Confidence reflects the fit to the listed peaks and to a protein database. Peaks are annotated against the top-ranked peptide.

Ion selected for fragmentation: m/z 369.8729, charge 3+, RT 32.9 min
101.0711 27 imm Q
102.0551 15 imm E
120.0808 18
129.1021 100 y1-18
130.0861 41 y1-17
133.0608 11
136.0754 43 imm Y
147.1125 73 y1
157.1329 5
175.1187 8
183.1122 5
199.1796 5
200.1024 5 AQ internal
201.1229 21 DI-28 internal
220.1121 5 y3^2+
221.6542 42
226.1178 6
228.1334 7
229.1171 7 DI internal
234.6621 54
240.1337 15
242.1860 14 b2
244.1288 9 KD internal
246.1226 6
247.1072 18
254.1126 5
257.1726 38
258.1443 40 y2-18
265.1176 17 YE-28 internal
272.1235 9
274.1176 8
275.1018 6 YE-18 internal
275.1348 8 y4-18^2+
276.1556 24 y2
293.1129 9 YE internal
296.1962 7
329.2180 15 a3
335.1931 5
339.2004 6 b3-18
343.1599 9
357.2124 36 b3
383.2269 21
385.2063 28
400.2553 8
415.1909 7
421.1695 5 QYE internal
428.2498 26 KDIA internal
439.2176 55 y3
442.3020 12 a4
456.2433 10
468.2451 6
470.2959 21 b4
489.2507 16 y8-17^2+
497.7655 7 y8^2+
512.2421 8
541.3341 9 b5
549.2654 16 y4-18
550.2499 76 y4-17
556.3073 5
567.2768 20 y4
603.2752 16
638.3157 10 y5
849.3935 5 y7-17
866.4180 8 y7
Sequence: LKDIAQYEK
Probability correct: 99%
Other contenders: none close
Elemental formula: C50H82N12O16; Theoretical neutral mass: 1106.5972 Da; Error: -0.3 ppm; Intensity explained: 67%; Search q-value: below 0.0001; Observed mass: 1106.597 Da

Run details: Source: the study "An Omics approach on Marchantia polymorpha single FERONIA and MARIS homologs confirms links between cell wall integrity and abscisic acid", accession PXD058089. Source organism: Marchantia polymorpha. Conditions of this sample: run type: fraction series; material: thallus with rhizoids; pooled conditions: Tak-1, Tak-2, Mpfer-1, Mpmri-1; extract: strong cation exchange fractionation; fraction: SCX fraction 8. Protein digestion was performed with trypsin. Which instrument and fragmentation? Q Exactive Plus and HCD.